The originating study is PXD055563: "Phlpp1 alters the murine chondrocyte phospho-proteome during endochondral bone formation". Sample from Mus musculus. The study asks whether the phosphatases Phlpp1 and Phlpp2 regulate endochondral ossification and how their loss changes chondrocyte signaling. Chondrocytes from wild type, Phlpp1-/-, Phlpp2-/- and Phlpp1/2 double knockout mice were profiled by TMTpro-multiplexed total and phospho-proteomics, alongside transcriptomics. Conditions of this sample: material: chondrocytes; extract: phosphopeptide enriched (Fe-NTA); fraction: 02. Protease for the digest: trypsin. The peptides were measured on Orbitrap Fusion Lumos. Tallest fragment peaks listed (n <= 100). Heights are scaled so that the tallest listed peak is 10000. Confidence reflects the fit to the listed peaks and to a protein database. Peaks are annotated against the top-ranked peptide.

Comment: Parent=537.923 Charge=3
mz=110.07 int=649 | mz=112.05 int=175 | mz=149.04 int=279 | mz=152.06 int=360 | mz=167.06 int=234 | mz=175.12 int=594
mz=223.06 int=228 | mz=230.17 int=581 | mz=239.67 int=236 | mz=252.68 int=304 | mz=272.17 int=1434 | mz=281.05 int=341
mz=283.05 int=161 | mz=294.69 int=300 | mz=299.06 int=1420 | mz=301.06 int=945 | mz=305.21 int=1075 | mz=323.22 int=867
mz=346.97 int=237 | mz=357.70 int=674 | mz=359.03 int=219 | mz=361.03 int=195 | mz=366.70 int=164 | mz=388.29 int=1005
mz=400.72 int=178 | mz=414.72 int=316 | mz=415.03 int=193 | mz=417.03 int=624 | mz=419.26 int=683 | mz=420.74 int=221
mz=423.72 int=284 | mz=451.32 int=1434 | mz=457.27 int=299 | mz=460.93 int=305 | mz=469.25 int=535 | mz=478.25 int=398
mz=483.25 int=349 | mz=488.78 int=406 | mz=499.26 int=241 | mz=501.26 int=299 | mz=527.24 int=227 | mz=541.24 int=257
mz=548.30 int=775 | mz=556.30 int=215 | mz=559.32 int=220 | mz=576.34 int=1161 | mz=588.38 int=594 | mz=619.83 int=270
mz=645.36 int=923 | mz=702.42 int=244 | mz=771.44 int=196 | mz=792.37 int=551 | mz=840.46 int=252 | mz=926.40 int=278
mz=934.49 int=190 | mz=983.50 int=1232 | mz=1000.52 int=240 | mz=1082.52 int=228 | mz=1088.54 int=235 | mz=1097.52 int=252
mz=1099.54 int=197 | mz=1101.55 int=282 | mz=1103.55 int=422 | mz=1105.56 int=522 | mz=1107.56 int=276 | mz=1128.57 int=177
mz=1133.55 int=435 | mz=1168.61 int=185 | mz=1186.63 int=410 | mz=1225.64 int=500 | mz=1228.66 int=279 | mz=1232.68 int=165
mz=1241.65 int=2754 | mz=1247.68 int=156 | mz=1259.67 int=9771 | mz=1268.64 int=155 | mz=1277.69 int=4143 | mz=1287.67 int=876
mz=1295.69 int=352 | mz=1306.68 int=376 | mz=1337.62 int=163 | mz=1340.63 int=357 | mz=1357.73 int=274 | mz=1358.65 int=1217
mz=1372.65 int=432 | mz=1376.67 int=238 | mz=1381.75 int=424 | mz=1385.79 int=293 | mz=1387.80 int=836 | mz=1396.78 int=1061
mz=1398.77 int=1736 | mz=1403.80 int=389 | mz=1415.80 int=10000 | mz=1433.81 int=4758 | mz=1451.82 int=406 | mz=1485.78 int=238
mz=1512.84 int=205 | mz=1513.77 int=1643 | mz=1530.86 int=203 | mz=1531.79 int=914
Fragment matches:
- y1, 451.32
- y2, 588.38
- y2++, 294.69
- y3, 702.42
- b2, 576.34
- y4-H3PO4, 771.44
- y6-H3PO4++, 527.24
- b2-NH3, 559.32
- b3-H3PO4, 645.36
- b5-H3PO4, 926.40
- imm(H), 110.07
- tag ion, 305.21
Rank 1: (tmtpro)-RDS(ph)S(ph)NHK(tmtpro) [highly likely]
Mods: a TMTpro tag on the N-terminus, phosphorylation on S3, phosphorylation on S4 and a TMTpro tag on K7; Formula: C48[13C]14H106N16[15N]4O25P2; Source protein: Neurogenic locus notch homolog protein 2 (Notch2, O35516); Residues whose order the peaks leave open: R1-D2